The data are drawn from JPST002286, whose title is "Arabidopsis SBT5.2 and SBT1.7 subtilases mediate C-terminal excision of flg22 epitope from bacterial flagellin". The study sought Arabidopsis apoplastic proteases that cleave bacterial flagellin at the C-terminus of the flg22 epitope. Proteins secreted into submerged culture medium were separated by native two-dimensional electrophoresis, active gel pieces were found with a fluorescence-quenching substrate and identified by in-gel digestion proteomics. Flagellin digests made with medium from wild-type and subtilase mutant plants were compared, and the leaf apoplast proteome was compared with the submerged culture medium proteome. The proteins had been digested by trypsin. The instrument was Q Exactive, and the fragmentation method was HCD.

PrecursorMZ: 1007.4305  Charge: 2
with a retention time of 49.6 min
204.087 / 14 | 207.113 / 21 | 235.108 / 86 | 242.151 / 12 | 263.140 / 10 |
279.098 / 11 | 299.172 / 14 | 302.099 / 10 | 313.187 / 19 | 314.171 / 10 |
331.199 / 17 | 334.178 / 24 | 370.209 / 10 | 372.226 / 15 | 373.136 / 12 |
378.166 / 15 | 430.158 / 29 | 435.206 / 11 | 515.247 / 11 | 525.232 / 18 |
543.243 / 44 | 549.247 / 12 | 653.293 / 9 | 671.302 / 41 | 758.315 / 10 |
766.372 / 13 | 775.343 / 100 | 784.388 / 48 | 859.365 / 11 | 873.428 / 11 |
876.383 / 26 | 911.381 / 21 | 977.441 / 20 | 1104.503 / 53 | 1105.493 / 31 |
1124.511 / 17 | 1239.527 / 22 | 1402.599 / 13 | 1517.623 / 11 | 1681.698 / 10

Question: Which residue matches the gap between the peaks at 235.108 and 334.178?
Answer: Observed difference: 99.070. Matching residue: valine (V). Residue mass: 99.068.

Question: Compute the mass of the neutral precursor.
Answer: M = (m/z − 1.00728) × 2 = 2012.846 Da.

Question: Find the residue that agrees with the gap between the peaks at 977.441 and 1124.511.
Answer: A residue mass of 147.068, that of phenylalanine (F), matches the observed gap of 147.070.

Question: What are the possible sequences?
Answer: YAVYDYDFTTPENC[+57.0215]QK - 0.99

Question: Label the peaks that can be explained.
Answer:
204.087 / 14 ? | 207.113 / 21 a2 | 235.108 / 86 b2 | 242.151 / 12 ? | 263.140 / 10 int VY |
279.098 / 11 int YD | 299.172 / 14 ? | 302.099 / 10 ? | 313.187 / 19 ? | 314.171 / 10 ? |
331.199 / 17 ? | 334.178 / 24 b3 | 370.209 / 10 ? | 372.226 / 15 ? | 373.136 / 12 ? |
378.166 / 15 int VYD | 430.158 / 29 ? | 435.206 / 11 y3 | 515.247 / 11 ? | 525.232 / 18 ? |
543.243 / 44 ? | 549.247 / 12 y4 | 653.293 / 9 ? | 671.302 / 41 ? | 758.315 / 10 y6-NH3 |
766.372 / 13 ? | 775.343 / 100 ? | 784.388 / 48 ? | 859.365 / 11 y7-NH3 | 873.428 / 11 ? |
876.383 / 26 ? | 911.381 / 21 ? | 977.441 / 20 y8 | 1104.503 / 53 ? | 1105.493 / 31 ? |
1124.511 / 17 y9 | 1239.527 / 22 b10 | 1402.599 / 13 y11 | 1517.623 / 11 y12 | 1681.698 / 10 ?

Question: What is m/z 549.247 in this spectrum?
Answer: m/z 549.247 corresponds to y4, i.e. the last 4 residues (NCQK), charge 1+.

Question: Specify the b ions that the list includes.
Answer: b2, b3 and b10.

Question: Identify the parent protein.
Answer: Actin-depolymerizing factor 10 (ADF10, Q9LQ81, Arabidopsis thaliana), residues 67 to 82 (shared; other genes: 2).

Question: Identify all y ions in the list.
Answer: y3, y4, y8, y9, y11 and y12.